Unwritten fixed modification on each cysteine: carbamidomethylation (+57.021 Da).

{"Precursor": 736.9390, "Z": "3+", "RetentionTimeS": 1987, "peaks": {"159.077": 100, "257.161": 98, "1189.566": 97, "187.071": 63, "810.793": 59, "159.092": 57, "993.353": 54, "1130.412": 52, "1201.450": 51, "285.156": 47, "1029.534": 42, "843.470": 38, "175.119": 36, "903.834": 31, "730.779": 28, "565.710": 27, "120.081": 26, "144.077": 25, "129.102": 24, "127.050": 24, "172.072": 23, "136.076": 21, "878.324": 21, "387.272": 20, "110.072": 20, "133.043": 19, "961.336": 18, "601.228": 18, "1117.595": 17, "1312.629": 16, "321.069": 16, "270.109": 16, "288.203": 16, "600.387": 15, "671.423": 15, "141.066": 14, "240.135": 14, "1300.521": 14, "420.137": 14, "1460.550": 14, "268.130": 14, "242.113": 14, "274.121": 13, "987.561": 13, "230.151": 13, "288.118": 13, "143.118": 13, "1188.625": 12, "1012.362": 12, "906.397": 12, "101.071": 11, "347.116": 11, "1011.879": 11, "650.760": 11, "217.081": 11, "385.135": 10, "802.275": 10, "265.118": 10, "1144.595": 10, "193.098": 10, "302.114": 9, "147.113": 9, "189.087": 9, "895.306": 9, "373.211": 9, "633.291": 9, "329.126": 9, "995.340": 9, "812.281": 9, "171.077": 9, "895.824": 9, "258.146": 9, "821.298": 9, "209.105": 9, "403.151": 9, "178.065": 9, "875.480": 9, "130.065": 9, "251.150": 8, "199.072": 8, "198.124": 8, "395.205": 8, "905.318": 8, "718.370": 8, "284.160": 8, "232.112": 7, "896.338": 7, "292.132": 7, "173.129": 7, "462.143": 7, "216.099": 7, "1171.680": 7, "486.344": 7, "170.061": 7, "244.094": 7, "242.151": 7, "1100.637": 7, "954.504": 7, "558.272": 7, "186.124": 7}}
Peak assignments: no ion series assigned
Candidate sequences: none found

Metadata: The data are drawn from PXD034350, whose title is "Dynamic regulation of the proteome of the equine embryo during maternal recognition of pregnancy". Sample: Equus caballus. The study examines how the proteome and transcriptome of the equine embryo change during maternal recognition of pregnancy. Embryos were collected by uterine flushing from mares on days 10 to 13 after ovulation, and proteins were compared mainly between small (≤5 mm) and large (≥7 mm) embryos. Sample details: material: embryo (conceptus). Protease: trypsin. MS/MS on Q Exactive HF, fragmentation by HCD.